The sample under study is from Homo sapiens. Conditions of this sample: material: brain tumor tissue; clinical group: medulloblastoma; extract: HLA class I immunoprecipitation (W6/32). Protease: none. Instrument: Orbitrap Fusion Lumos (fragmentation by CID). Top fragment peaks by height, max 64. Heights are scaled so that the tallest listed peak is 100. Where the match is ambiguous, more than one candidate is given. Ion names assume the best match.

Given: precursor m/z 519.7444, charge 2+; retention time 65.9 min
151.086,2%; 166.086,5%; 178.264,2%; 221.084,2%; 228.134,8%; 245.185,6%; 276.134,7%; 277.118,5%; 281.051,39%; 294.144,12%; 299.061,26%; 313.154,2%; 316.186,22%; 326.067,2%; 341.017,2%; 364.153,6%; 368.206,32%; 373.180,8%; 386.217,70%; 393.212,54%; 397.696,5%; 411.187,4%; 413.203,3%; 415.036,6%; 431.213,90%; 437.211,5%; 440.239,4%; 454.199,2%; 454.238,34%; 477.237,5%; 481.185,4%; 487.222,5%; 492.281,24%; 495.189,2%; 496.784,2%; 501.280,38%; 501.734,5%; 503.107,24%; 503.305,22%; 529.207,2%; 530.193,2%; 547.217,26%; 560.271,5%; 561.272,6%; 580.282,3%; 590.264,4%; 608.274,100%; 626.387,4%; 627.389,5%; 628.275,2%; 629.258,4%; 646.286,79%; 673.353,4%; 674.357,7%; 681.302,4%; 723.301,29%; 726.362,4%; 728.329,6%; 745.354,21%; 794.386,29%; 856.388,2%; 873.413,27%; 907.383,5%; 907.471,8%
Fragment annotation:
- 316.186: y3
- 431.213: y4
- 495.189: b4
- 608.274: b5
- 723.301: b6
- 907.383: b8
- 413.203: y4-H2O
- 590.264: b5-H2O
- 580.282: a5
Candidate: FAM[Oxidation]EIDPSL
Estimated confidence: 99%
Mods: oxidation on M3
Share of listed intensity explained: 26%
Backbone bonds with an ion: 4 of 8
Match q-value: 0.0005
Taxon: Homo sapiens
Observed mass: 1037.474 Da
Probably mixed in: NAM[Oxidation]DVVVQF/2 at m/z 519.75, with y1 166.086, y2 294.144, y3 393.212, y4 492.281, b5 547.217, b6 646.286, b7 745.354, b8 873.413